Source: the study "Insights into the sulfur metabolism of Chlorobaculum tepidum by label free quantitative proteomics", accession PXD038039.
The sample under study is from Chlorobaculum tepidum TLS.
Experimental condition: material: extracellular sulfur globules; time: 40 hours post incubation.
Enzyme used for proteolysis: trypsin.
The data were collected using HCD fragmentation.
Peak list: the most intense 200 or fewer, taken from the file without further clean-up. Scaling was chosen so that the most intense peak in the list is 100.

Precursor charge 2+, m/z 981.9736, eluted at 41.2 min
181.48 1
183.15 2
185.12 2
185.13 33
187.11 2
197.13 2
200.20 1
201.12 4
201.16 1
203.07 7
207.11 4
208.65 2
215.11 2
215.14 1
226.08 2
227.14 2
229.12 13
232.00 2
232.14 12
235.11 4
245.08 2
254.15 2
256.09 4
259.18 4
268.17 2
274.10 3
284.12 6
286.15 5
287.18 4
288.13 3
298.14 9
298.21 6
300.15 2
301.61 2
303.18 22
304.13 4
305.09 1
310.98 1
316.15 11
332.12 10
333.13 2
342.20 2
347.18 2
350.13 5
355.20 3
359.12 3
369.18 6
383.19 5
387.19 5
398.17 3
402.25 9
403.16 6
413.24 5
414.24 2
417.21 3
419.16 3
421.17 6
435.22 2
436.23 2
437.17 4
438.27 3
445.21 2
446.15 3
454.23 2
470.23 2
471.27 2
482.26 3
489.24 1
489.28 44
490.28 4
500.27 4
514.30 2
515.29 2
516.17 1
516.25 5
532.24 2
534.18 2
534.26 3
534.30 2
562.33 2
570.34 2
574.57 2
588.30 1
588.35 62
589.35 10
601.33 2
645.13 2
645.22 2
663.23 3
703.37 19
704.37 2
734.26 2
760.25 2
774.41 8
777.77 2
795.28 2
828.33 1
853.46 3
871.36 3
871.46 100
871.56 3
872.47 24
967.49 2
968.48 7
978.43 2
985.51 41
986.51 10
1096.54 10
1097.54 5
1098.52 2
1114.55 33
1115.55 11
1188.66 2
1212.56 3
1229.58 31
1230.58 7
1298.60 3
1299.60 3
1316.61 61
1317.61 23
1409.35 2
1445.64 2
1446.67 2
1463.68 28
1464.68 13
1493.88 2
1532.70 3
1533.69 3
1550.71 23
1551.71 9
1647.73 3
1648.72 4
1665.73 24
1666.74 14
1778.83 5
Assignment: AIIDSFSDENPADVSVAGR
Est. probability: 0.99
PTMs: none; Chemical formula: C83H131N23O32; Mass error: -0.2 ppm; Bonds covered: 16 of 18; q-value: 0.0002; Residues whose order the peaks leave open: A1-I2, G18-R19
Marked peaks:
* 232.14 = y2
* 303.18 = y3
* 402.25 = y4
* 489.28 = y5
* 588.35 = y6
* 703.37 = y7
* 774.41 = y8
* 871.46 = y9
* 436.23 = y9 2+
* 985.51 = y10
* 1114.55 = y11
* 1229.58 = y12
* 1316.61 = y13
* 1463.68 = y14
* 1550.71 = y15
* 1665.73 = y16
* 1778.83 = y17
* 185.13 = b2
* 298.21 = b3
* 413.24 = b4
* 500.27 = b5
* 215.11 = y2-NH3
* 286.15 = y3-NH3
* 471.27 = y5-H2O
* 570.34 = y6-H2O
* 853.46 = y9-H2O
* 967.49 = y10-H2O
* 968.48 = y10-NH3
* 1096.54 = y11-H2O
* 1212.56 = y12-NH3
* 1298.60 = y13-H2O
* 1532.70 = y15-H2O
* 1647.73 = y16-H2O
* 1648.72 = y16-NH3
* 482.26 = b5-H2O
* 187.11 = internal VS
* 201.12 = internal ID-CO
* 203.07 = internal DS
* 207.11 = internal SF-CO
* 229.12 = internal ID
* 235.11 = internal SF
* 245.08 = internal DE
* 284.12 = internal PAD
* 298.14 = internal IDS-H2O
* 316.15 = internal IDS
* 332.12 = internal DSF-H2O
* 342.20 = internal IID
* 350.13 = internal DSF
* 359.12 = internal DEN
* 383.19 = internal PADV
* 398.17 = internal NPAD
* 437.17 = internal DSFS
* 446.15 = internal SDEN
* 470.23 = internal PADVS
* 333.13 = internal DSF-H2O isotope
* 414.24 = b4 isotope
* 490.28 = y5 isotope
* 589.35 = y6 isotope
* 704.37 = y7 isotope
* 872.47 = y9 isotope
* 986.51 = y10 isotope
* 1097.54 = y11-H2O isotope
* 1115.55 = y11 isotope
* 1230.58 = y12 isotope
* 1299.60 = y13-H2O isotope
* 1317.61 = y13 isotope
* 1464.68 = y14 isotope
* 1533.69 = y15-H2O isotope
* 1551.71 = y15 isotope
* 1666.74 = y16 isotope